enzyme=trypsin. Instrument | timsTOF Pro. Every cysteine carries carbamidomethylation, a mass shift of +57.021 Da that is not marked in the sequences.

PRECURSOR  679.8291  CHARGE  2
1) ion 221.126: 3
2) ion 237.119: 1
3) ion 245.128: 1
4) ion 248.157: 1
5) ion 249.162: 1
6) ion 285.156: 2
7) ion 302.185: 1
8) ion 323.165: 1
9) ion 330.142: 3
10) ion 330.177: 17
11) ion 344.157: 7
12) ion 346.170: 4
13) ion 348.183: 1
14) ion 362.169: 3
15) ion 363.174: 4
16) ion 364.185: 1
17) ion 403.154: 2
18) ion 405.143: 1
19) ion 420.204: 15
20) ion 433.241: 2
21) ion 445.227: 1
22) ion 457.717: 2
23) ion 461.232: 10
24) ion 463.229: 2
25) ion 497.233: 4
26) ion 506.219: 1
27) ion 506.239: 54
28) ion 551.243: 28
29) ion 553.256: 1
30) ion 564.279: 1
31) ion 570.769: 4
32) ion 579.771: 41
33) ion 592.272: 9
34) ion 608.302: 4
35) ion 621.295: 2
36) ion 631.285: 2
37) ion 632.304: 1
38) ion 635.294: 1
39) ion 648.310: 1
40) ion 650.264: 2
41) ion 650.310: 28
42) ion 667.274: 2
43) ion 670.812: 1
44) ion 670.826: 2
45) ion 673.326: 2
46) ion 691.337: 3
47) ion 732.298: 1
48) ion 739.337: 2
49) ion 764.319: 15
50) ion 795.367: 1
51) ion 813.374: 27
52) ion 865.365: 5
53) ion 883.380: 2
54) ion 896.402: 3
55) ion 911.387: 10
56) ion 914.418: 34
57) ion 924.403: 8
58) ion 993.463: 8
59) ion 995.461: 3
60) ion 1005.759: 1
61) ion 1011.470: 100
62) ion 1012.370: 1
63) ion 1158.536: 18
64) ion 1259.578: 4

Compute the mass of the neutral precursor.
The calculation (m/z − 1.00728) × 2 returns 1357.644 Da.

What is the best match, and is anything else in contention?
VTFPTYVMGDTK
Conf.: 0.99

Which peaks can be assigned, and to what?
1011.470  y9
506.239  y9^2
579.771  y10^2
914.418  y8
650.310  y6
551.243  y5
813.374  y7
1158.536  y10
330.177  b3-18
420.204  y4
461.232  int. PTYV
592.272  int. PTYVM
993.463  y9-18
344.157  int. PTY-18
570.769  y10-18^2
497.233  y9-18^2
1259.578  y11
346.170  int. TFP
362.169  int. PTY
691.337  b6-18
896.402  y8-18
621.295  y11-18^2
457.717  y8^2
670.826  precursor-18^2
632.304  y6-18
348.183  b3
795.367  y7-18
245.128  int. FP
364.185  int. TYV
248.157  y2

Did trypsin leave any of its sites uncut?
Count: 0.

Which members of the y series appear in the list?
y2, y4, y5, y6, y7, y8, y9, y10 and y11.